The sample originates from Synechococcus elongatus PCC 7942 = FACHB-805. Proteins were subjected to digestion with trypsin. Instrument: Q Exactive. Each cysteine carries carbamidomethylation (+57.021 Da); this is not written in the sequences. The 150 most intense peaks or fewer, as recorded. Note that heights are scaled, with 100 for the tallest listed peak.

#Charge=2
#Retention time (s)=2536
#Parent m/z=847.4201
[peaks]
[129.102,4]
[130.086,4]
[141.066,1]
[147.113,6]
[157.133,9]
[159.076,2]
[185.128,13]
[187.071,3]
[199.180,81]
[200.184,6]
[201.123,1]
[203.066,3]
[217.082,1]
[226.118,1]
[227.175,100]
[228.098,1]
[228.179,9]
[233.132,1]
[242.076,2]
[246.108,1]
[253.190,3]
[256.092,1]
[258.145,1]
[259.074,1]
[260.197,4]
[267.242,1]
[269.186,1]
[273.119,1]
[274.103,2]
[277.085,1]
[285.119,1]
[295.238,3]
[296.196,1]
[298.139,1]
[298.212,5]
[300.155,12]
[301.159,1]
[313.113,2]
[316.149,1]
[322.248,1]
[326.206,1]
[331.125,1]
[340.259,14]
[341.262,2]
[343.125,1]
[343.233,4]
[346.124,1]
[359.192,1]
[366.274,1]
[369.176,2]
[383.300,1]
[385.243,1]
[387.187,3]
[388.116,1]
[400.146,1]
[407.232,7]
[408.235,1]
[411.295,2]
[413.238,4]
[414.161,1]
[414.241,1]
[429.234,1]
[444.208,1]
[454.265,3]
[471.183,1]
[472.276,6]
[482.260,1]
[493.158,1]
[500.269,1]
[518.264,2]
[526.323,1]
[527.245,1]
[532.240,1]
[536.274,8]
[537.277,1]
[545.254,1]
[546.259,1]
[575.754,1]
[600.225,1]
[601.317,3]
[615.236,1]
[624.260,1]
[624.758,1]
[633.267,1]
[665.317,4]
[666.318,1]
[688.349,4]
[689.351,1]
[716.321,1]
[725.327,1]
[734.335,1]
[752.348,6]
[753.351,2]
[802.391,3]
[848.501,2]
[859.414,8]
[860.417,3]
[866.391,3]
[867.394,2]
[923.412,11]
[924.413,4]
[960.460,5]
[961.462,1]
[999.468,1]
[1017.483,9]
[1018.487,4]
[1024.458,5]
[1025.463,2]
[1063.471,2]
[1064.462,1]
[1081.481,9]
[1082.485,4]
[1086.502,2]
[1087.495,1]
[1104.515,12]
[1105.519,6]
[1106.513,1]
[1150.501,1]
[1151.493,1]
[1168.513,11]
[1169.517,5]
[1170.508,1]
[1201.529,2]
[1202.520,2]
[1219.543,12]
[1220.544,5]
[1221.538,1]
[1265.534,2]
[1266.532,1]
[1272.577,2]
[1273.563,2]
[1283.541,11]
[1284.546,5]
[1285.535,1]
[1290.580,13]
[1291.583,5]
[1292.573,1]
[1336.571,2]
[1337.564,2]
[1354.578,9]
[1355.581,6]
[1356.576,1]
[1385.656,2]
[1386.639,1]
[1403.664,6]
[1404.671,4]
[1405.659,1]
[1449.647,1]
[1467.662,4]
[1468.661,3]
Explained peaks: [(129.102, "y1-H2O"), (130.086, "y1-NH3"), (141.066, "internal GT-H2O"), (147.113, "y1"), (157.133, "internal LA-CO"), (159.076, "internal GT"), (185.128, "internal LA"), (187.071, "internal AD"), (199.180, "a2"), (200.184, "a2 isotope"), (203.066, "internal DS"), (217.082, "internal SE"), (227.175, "b2"), (228.098, "internal SGT-H2O"), (228.179, "b2 isotope"), (246.108, "internal SGT"), (256.092, "internal ADS-H2O"), (259.074, "internal EM(ox)-H2O"), (260.197, "y2"), (273.119, "internal TGN"), (274.103, "internal ADS"), (277.085, "internal EM(ox)"), (298.212, "internal LLA"), (300.155, "internal LAD"), (301.159, "internal LAD isotope"), (313.113, "internal NSE-H2O"), (322.248, "b3-H2O"), (331.125, "internal NSE"), (340.259, "b3"), (341.262, "b3 isotope"), (343.233, "y3-CH4SO"), (346.124, "internal SEE"), (383.300, "a4"), (387.187, "internal LADS"), (407.232, "y3"), (408.235, "y3 isotope"), (411.295, "b4"), (413.238, "internal LLAD"), (414.241, "internal LLAD isotope"), (472.276, "y4-CH4SO"), (493.158, "internal SEEM(ox)"), (518.264, "y4-H2O"), (526.323, "b5"), (532.240, "y10-H2O^2+"), (536.274, "y4"), (537.277, "y4 isotope"), (575.754, "y11-H2O^2+"), (601.317, "y5-CH4SO"), (633.267, "y12-H2O^2+"), (665.317, "y5"), (666.318, "y5 isotope"), (688.349, "y6-CH4SO"), (689.351, "y6-CH4SO isotope"), (725.327, "y14-H2O^2+"), (734.335, "y14^2+"), (752.348, "y6"), (753.351, "y6 isotope"), (802.391, "y7-CH4SO"), (859.414, "y8-CH4SO"), (860.417, "y8-CH4SO isotope"), (866.391, "y7"), (867.394, "y7 isotope"), (923.412, "y8"), (924.413, "y8 isotope"), (960.460, "y9-CH4SO"), (961.462, "y9-CH4SO isotope"), (1017.483, "y10-CH4SO"), (1018.487, "y10-CH4SO isotope"), (1024.458, "y9"), (1025.463, "y9 isotope"), (1063.471, "y10-H2O"), (1081.481, "y10"), (1082.485, "y10 isotope"), (1104.515, "y11-CH4SO"), (1105.519, "y11-CH4SO isotope"), (1106.513, "y11-CH4SO 2nd isotope"), (1150.501, "y11-H2O"), (1168.513, "y11"), (1169.517, "y11 isotope"), (1219.543, "y12-CH4SO"), (1220.544, "y12-CH4SO isotope"), (1221.538, "y12-CH4SO 2nd isotope"), (1265.534, "y12-H2O"), (1266.532, "y12-H2O isotope"), (1283.541, "y12"), (1284.546, "y12 isotope"), (1290.580, "y13-CH4SO"), (1291.583, "y13-CH4SO isotope"), (1336.571, "y13-H2O"), (1337.564, "y13-H2O isotope"), (1354.578, "y13"), (1355.581, "y13 isotope"), (1356.576, "y13 2nd isotope"), (1403.664, "y14-CH4SO"), (1404.671, "y14-CH4SO isotope"), (1449.647, "y14-H2O"), (1467.662, "y14"), (1468.661, "y14 isotope")]
Top hit: ILLADSGTGNSEEM(ox)LK (0.99)
Modified residues: oxidation on M14
Formula: C70H120N18O28S
Monoisotopic mass: 1692.8240 Da
Error: +1.0 ppm
Explained intensity: 89%
Cleavages seen: 14 of 15
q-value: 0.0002